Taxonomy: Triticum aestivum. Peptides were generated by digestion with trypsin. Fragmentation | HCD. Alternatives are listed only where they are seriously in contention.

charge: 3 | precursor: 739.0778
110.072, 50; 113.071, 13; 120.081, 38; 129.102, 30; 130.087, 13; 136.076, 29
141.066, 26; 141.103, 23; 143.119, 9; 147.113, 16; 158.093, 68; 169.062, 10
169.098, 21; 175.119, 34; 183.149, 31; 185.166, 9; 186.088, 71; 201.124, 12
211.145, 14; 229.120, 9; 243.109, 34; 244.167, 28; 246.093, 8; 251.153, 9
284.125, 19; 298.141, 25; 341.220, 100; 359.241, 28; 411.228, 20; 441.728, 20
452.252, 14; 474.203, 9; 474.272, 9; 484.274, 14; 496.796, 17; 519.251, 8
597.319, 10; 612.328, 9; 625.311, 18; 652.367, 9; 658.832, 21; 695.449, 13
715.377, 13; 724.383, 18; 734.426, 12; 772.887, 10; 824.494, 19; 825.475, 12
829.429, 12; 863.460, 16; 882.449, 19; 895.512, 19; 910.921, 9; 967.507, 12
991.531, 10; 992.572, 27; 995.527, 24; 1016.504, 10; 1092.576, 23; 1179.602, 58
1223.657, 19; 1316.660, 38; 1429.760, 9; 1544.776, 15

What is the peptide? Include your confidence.
PIYNHVTGLLDPAELIQPPK
Conf.: very high, 99%

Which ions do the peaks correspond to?
immonium H 110.07
y1-H2O 129.10
y1-NH3 130.09
immonium Y 136.08
y1 147.11
a2 183.15
b2 211.15
y2 244.17
int. DPA 284.13
int. PAE 298.14
y3 341.22
int. PAEL 411.23
b8++ 441.73
y4-NH3 452.25
y9++ 496.80
a5 597.32
b11++ 612.33
b5 625.31
int. PAELIQ 652.37
y6 695.45
b6 724.38
y7 824.49
b8 882.45
y9 992.57
b9 995.53
b11 1223.66

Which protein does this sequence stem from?
Phosphoribulokinase, chloroplastic (P26302), residues 154 to 173; it is shared, with other genes numbering 2.